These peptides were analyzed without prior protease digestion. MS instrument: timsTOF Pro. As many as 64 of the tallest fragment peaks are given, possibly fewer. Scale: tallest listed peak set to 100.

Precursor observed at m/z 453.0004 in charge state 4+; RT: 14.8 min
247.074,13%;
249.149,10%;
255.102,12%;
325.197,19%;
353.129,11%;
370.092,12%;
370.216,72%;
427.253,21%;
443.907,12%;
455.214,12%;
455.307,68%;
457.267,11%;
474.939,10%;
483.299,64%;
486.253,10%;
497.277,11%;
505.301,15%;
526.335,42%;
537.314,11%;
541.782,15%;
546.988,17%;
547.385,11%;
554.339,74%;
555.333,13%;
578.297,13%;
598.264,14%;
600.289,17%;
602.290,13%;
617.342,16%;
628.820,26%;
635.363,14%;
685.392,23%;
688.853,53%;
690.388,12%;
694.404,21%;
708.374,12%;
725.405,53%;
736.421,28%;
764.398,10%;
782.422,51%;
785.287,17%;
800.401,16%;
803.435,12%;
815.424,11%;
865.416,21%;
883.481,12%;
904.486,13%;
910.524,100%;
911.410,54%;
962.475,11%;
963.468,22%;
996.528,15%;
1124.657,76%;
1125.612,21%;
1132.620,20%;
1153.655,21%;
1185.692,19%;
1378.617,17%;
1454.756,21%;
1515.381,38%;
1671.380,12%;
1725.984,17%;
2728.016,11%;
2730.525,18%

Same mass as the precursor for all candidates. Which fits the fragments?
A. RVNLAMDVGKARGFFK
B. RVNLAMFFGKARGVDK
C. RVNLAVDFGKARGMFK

Selected: A, RVNLAMDVGKARGFFK.

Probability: 99%
Annotated peaks: 370.22 b3, 427.25 y7++, 455.31 a4, 483.30 b4, 505.30 y9++, 537.31 b5-NH3, 554.34 b5, 685.39 b6, 708.37 y6-NH3, 725.41 y6, 800.40 b7, 910.52 y8